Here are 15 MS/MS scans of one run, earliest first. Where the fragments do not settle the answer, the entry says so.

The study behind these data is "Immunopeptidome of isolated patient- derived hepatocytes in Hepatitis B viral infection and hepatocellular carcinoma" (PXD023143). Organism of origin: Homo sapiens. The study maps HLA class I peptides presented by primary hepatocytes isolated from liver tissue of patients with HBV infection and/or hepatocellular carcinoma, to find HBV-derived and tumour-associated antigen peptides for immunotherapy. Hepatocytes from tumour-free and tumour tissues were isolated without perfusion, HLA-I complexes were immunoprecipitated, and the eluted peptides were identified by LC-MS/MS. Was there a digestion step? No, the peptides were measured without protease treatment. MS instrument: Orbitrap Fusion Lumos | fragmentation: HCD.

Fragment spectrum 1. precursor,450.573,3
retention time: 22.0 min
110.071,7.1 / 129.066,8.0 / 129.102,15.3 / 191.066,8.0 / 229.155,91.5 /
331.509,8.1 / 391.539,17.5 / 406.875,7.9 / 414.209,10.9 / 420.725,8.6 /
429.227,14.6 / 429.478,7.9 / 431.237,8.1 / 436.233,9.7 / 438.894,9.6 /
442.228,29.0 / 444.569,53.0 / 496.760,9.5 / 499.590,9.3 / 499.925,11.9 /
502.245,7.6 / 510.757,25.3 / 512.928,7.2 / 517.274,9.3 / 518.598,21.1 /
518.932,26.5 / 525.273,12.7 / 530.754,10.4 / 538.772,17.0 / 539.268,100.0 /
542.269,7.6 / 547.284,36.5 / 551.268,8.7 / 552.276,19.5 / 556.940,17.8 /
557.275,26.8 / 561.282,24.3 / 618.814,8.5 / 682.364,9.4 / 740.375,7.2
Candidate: REGAQANRHTPL
Confidence: strong
Mods: none
Chemical formula: C55H92N22O18
Theoretical neutral mass: 1348.6960 Da
Assigned peaks: y2 at 229.155; b4 at 414.209; b5 at 542.269; b8^2+ at 442.228; b9^2+ at 510.757; b10^2+ at 561.282; b9-17^2+ at 502.245; b10-18^2+ at 552.276; precursor-18^3+ at 444.569; imm. H at 110.071

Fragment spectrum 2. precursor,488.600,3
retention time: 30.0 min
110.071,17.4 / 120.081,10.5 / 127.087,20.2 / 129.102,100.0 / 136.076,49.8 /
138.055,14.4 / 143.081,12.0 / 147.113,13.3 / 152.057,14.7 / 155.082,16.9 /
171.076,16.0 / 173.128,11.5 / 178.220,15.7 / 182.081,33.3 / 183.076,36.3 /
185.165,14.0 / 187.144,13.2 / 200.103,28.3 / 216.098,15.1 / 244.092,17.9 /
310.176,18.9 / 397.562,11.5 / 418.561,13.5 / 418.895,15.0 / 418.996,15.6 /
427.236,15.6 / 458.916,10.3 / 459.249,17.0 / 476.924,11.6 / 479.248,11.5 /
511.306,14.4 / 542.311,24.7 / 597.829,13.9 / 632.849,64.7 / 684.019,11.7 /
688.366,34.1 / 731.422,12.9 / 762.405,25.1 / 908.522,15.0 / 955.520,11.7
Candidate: AQNELDQKKVKY
Confidence: strong
Mods: none
Chemical formula: C64H106N18O21
Theoretical neutral mass: 1462.7780 Da
Assigned peaks: y1 at 182.081; y2 at 310.176; y7 at 908.522; y8^2+ at 511.306; y10^2+ at 632.849; b2 at 200.103; y11-17^2+ at 688.366; b2-17 at 183.076; imm. Y at 136.076

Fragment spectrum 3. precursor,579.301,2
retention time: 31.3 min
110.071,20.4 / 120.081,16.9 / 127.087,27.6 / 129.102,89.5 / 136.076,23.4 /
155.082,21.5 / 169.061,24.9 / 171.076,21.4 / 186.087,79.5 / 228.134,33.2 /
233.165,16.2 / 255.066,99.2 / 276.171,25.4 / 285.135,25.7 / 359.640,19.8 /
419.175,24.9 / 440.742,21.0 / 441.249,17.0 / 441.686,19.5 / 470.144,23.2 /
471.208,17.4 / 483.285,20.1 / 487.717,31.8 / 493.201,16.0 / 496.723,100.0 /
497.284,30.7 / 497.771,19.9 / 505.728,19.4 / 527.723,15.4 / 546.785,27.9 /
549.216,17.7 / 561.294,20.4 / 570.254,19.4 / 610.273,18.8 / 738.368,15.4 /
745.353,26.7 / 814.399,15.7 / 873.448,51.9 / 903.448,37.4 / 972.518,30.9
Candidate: GQVKFKSSNY
Confidence: strong
Mods: none
Chemical formula: C52H80N14O16
Theoretical neutral mass: 1156.5877 Da
Assigned peaks: y6 at 745.353; y7 at 873.448; y8 at 972.518; b2 at 186.087; b2-17 at 169.061; imm. F at 120.081; imm. Y at 136.076

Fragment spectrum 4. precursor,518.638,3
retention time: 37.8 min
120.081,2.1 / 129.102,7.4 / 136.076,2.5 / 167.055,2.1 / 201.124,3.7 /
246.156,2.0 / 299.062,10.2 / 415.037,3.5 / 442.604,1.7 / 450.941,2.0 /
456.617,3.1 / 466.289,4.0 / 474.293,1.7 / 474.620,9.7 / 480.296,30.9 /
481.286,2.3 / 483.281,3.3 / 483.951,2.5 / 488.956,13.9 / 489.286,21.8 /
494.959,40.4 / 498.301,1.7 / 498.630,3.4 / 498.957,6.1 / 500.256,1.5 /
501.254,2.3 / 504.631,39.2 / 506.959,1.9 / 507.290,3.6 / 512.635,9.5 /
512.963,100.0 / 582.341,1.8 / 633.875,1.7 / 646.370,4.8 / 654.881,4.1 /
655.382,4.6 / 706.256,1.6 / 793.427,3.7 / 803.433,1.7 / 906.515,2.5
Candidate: DIQLARRIRGERA
Confidence: weak
Assigned peaks: y2 at 246.156; y11^3+ at 442.604; y12^3+ at 480.296; b11^2+ at 654.881; y8-18^2+ at 498.301; b11-17^2+ at 646.370; a2 at 201.124; precursor-18^3+ at 512.635; precursor-17^3+ at 512.963; b11^2+ isotope at 655.382

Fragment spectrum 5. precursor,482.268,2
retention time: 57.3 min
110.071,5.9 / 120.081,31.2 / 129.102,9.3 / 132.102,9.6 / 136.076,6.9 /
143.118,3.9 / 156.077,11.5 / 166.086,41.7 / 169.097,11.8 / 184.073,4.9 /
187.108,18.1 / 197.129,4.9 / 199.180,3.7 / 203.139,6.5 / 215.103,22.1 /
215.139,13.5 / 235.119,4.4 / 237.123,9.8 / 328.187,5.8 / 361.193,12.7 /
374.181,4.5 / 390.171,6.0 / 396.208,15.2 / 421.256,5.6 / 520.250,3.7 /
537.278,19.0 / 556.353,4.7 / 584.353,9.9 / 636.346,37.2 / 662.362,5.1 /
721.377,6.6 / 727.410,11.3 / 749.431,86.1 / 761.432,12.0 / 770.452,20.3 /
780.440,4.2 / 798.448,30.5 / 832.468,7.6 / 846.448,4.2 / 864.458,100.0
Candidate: VDLVRGSAF
Confidence: very strong
Mods: none
Chemical formula: C43H70N12O13
Theoretical neutral mass: 962.5185 Da
Assigned peaks: y1 at 166.086; y2 at 237.123; y5 at 537.278; y6 at 636.346; y7 at 749.431; y8 at 864.458; b2 at 215.103; b3 at 328.187; b7 at 727.410; b8 at 798.448; y5-17 at 520.250; y8-18 at 846.448; b8-18 at 780.440; a2 at 187.108; a8 at 770.452; imm. F at 120.081

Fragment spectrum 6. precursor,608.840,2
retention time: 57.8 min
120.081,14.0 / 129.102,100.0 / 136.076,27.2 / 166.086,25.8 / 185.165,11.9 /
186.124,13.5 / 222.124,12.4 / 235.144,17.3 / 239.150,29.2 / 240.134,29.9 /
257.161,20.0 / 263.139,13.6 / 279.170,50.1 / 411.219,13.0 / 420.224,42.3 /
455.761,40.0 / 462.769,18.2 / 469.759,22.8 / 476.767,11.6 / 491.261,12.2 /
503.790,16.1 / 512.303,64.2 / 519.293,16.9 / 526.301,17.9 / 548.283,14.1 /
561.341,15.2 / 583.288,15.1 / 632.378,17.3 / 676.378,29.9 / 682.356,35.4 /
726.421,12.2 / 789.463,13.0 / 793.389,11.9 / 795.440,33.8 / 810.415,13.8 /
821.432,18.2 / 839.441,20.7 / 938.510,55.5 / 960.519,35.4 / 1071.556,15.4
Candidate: KQYAGKYVLF
Confidence: very strong
Mods: none
Chemical formula: C60H89N13O14
Theoretical neutral mass: 1215.6652 Da
Assigned peaks: y1 at 166.086; y2 at 279.170; y6 at 726.421; y8 at 960.519; b2 at 257.161; b3 at 420.224; b4 at 491.261; b5 at 548.283; b6 at 676.378; b7 at 839.441; b8 at 938.510; b8^2+ at 469.759; b9^2+ at 526.301; y9-17 at 1071.556; b2-18 at 239.150; b2-17 at 240.134; b7-18 at 821.432; b7-18^2+ at 411.219; internal GK at 186.124; internal YV-28 at 235.144; internal YV at 263.139; imm. F at 120.081; imm. Y at 136.076

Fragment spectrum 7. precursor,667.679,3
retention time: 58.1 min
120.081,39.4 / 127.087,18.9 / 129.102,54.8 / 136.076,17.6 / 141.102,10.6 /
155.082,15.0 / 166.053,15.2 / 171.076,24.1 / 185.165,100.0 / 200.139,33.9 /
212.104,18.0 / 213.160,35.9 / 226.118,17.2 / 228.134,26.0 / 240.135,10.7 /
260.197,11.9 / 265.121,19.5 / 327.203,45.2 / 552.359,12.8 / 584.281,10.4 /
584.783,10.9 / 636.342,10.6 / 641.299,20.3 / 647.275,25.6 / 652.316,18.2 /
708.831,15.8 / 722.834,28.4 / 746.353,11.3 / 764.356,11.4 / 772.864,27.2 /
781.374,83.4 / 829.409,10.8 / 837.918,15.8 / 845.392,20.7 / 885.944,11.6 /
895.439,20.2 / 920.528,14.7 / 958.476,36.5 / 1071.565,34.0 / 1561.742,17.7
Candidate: VINLPNNNTKFVHDNYV
Confidence: strong
Mods: none
Chemical formula: C90H137N25O27
Theoretical neutral mass: 2000.0116 Da
Assigned peaks: y5 at 647.275; y6 at 746.353; y13 at 1561.742; y13^2+ at 781.374; y14^2+ at 837.918; b2 at 213.160; b3 at 327.203; y13-17^2+ at 772.864; y14-17^2+ at 829.409; a2 at 185.165; internal IN-28 at 200.139; internal PN at 212.104; internal IN at 228.134; imm. F at 120.081; imm. Y at 136.076

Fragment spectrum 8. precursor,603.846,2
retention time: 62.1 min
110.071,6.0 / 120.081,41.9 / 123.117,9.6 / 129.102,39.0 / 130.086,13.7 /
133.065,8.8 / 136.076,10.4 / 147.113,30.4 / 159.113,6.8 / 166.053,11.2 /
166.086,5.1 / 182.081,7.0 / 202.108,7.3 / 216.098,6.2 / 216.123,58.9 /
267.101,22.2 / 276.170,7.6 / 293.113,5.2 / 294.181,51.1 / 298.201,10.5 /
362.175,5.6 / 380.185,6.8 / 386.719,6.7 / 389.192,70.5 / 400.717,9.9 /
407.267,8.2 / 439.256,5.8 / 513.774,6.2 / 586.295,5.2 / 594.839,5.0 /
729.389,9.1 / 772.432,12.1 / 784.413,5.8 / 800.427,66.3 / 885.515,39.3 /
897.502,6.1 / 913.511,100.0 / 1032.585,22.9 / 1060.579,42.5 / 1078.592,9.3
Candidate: SVRDITGALFK
Confidence: strong
Mods: none
Chemical formula: C54H91N15O16
Theoretical neutral mass: 1205.6768 Da
Assigned peaks: y1 at 147.113; y2 at 294.181; y3 at 407.267; b7 at 729.389; b8 at 800.427; b8^2+ at 400.717; b9 at 913.511; b10 at 1060.579; y1-18 at 129.102; y1-17 at 130.086; y2-18 at 276.170; a2 at 159.113; a8 at 772.432; a9 at 885.515; a10 at 1032.585; precursor-18^2+ at 594.839; imm. F at 120.081

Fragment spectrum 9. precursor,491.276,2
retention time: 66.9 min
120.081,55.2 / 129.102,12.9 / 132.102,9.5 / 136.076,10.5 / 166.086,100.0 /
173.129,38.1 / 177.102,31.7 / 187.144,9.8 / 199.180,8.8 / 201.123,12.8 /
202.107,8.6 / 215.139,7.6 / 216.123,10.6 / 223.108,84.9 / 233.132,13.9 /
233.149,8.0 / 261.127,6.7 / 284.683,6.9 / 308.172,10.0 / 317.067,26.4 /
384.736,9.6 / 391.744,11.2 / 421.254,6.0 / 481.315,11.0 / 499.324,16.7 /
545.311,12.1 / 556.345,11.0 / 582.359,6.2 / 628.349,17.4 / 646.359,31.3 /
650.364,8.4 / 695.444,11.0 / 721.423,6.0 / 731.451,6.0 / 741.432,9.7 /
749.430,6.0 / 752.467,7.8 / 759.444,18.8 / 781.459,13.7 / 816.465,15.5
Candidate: M[+15.9949]IKGVTLGF
Confidence: very strong
Mods: oxidation on M1
Chemical formula: C45H76N10O12S
Theoretical neutral mass: 980.5365 Da
Assigned peaks: y1 at 166.086; y2 at 223.108; y7 at 721.423; b2 at 261.127; b5 at 545.311; b6 at 646.359; b7 at 759.444; b8 at 816.465; b5-64 at 481.315; b6-64 at 582.359; b6-18 at 628.349; b7-64 at 695.444; b7-18 at 741.432; b8-64 at 752.467; a2 at 233.132; a7 at 731.451; internal VT-28 at 173.129; internal TL-28 at 187.144; internal VT at 201.123; internal TL at 215.139; imm. F at 120.081

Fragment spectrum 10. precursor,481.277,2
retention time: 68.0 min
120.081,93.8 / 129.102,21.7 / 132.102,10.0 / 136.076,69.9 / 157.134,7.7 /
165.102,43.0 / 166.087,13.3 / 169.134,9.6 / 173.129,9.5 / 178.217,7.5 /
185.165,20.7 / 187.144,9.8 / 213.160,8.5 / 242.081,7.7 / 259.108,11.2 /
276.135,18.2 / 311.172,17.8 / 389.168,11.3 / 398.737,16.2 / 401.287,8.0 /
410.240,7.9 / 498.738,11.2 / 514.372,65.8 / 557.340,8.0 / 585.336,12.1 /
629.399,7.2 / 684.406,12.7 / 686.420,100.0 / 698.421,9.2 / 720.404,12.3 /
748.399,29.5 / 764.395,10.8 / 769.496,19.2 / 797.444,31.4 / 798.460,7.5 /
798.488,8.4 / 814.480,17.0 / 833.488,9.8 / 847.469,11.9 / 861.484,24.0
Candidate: FQGDIRLL
Confidence: very strong
Mods: none
Chemical formula: C44H72N12O12
Theoretical neutral mass: 960.5393 Da
Assigned peaks: y1 at 132.102; y3 at 401.287; y4 at 514.372; y5 at 629.399; y6 at 686.420; y7 at 814.480; b2 at 276.135; y7-18^2+ at 398.737; b2-17 at 259.108; imm. F at 120.081

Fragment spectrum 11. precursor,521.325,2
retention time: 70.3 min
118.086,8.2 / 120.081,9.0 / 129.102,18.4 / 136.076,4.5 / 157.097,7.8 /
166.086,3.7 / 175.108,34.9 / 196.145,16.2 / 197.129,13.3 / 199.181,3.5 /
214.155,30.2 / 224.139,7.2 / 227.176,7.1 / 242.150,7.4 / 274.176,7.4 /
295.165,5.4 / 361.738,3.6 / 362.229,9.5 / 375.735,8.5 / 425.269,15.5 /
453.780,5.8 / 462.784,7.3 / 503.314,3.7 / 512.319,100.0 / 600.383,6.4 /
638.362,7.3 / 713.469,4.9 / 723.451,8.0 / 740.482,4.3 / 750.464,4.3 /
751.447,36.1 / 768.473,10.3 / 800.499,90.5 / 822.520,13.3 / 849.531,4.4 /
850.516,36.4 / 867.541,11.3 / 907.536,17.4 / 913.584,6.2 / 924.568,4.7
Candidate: QISIRGIVGV
Confidence: very strong
Mods: none
Chemical formula: C46H84N14O13
Theoretical neutral mass: 1040.6342 Da
Assigned peaks: y1 at 118.086; y2 at 175.108; y3 at 274.176; y6 at 600.383; y7 at 713.469; y8 at 800.499; y9 at 913.584; b2 at 242.150; b7 at 768.473; b8 at 867.541; b9 at 924.568; b9^2+ at 462.784; y2-18 at 157.097; b2-18 at 224.139; b6-17 at 638.362; b7-18 at 750.464; b7-17 at 751.447; b7-18^2+ at 375.735; b8-18 at 849.531; b8-17 at 850.516; b8-18^2+ at 425.269; b9-17 at 907.536; b9-18^2+ at 453.780; a2 at 214.155; a7 at 740.482; precursor-18^2+ at 512.319

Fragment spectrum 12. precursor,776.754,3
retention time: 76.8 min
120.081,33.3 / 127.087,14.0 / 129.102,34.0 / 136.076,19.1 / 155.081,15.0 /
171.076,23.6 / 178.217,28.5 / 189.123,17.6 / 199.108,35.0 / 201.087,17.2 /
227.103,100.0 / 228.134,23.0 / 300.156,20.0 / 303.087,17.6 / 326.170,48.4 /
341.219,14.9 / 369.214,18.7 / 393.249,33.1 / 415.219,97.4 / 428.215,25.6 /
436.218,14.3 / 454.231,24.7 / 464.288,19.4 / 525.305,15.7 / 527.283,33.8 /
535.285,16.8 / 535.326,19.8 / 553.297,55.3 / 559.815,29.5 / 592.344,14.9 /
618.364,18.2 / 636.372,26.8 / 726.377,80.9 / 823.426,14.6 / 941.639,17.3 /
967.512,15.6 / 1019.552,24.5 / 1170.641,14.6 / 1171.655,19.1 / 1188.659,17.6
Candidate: AEVQVQAPPVVAATPSPTAVPEVA
Confidence: strong
Mods: none
Chemical formula: C104H170N26O34
Theoretical neutral mass: 2327.2373 Da
Assigned peaks: y2 at 189.123; y4 at 415.219; y10 at 967.512; b2 at 201.087; b3 at 300.156; b4 at 428.215; b5 at 527.283; b7 at 726.377; b8 at 823.426; b10 at 1019.552; b12-18 at 1171.655; internal VPE at 326.170; internal VVAA at 341.219; internal PTAV at 369.214; internal PPVV at 393.249; internal PSPTA at 454.231; internal PPVVA at 464.288; internal PPVVAA at 535.326; internal PSPTAV at 553.297

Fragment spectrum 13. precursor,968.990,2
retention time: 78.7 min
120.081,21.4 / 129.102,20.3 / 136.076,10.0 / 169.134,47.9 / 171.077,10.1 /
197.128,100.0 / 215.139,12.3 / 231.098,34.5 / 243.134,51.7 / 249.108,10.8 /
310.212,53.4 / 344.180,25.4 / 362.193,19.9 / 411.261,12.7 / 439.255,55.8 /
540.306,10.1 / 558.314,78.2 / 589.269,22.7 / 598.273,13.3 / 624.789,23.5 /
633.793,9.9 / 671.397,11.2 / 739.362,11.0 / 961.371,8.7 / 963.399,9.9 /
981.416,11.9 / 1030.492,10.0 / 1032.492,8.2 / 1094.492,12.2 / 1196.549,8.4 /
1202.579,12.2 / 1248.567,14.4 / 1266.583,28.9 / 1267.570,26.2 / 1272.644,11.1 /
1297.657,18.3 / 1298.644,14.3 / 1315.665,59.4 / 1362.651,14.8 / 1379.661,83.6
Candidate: KM[+15.9949]NDAFGGGSLTALPVIET
Confidence: strong
Mods: oxidation on M2
Chemical formula: C84H137N21O29S
Theoretical neutral mass: 1935.9612 Da
Assigned peaks: y2 at 249.108; y3 at 362.193; y5 at 558.314; y6 at 671.397; b10 at 981.416; b11 at 1094.492; b12^2+ at 598.273; b13 at 1266.583; b13^2+ at 633.793; b14 at 1379.661; y2-18 at 231.098; y3-18 at 344.180; y5-18 at 540.306; b10-18 at 963.399; b11-64 at 1030.492; b12-18^2+ at 589.269; b13-64 at 1202.579; b13-18 at 1248.567; b13-18^2+ at 624.789; b14-64 at 1315.665; internal PV-28 at 169.134; internal PV at 197.128; internal LT at 215.139; internal IE at 243.134; internal LPV at 310.212; internal PVIE at 439.255; imm. F at 120.081

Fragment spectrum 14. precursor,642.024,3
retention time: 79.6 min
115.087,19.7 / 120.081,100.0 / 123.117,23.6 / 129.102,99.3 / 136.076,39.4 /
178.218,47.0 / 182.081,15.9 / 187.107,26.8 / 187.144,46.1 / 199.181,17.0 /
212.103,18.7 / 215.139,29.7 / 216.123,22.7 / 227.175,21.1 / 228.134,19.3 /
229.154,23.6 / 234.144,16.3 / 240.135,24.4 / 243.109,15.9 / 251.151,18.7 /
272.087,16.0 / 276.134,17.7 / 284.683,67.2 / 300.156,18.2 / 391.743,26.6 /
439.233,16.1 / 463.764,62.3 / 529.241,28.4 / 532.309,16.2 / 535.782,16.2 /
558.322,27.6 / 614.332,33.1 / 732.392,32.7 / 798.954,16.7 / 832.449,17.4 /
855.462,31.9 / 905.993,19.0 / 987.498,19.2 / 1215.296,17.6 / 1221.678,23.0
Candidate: LTNFQVTKLFAEAVQKS
Confidence: strong
Mods: none
Chemical formula: C88H142N22O26
Theoretical neutral mass: 1923.0466 Da
Assigned peaks: y2 at 234.144; y5 at 532.309; y7 at 732.392; y11 at 1221.678; y15^2+ at 855.462; y16^2+ at 905.993; b2 at 215.139; a2 at 187.144; internal EAV at 300.156; imm. F at 120.081

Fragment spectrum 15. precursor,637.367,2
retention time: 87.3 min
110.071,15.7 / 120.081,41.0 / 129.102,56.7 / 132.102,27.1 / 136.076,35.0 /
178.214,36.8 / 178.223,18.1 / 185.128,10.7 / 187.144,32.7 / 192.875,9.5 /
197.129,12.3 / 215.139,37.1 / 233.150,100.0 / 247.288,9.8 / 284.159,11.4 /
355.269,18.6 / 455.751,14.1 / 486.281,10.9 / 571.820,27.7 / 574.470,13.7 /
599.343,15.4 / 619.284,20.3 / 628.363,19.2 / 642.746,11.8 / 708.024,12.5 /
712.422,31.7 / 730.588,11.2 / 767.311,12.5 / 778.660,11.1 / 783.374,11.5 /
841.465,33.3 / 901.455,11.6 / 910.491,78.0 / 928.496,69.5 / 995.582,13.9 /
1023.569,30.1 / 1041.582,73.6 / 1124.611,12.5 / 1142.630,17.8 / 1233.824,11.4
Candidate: KLLDEIESLTL
Confidence: very strong
Mods: none
Chemical formula: C57H100N12O20
Theoretical neutral mass: 1272.7177 Da
Assigned peaks: y1 at 132.102; y2 at 233.150; b3 at 355.269; b5 at 599.343; b6 at 712.422; b7 at 841.465; b8 at 928.496; b9 at 1041.582; b10 at 1142.630; b10^2+ at 571.820; y2-18 at 215.139; y8-18 at 901.455; b8-18 at 910.491; b8-18^2+ at 455.751; b9-18 at 1023.569; b10-18 at 1124.611; precursor-18^2+ at 628.363